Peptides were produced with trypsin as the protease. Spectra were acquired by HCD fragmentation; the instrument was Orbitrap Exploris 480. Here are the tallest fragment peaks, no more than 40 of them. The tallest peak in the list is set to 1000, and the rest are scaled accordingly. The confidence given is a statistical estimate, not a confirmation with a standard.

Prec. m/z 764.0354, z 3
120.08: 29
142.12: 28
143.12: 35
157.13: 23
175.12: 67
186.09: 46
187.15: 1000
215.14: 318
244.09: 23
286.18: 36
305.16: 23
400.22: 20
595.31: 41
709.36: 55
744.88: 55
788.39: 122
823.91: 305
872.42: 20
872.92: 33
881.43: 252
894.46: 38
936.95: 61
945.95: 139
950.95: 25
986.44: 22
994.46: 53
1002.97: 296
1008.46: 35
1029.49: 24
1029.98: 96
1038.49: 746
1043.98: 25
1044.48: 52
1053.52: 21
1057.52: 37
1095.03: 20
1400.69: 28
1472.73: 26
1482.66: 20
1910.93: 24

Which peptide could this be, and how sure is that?
* TLANEDASAGFRYGLEC(+57.02)LFR [99%]

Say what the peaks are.
imm F: 120.08
y1: 175.12
internal AN: 186.09
a2: 187.15
b2: 215.14
internal NE: 244.09
b3: 286.18
y2-NH3: 305.16
b4: 400.22
y4: 595.31
y11²⁺: 709.36
y12²⁺: 744.88
y13²⁺: 788.39
y14²⁺: 823.91
y15-H2O²⁺: 872.42
y15-NH3²⁺: 872.92
y15²⁺: 881.43
y7: 894.46
y16-H2O²⁺: 936.95
y16²⁺: 945.95
y17-NH3²⁺: 994.46
y17²⁺: 1002.97
y18-H2O²⁺: 1029.49
y18-NH3²⁺: 1029.98
y18²⁺: 1038.49
y8: 1057.52
y19²⁺: 1095.03
y11-NH3: 1400.69

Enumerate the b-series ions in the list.
b2, b3 and b4.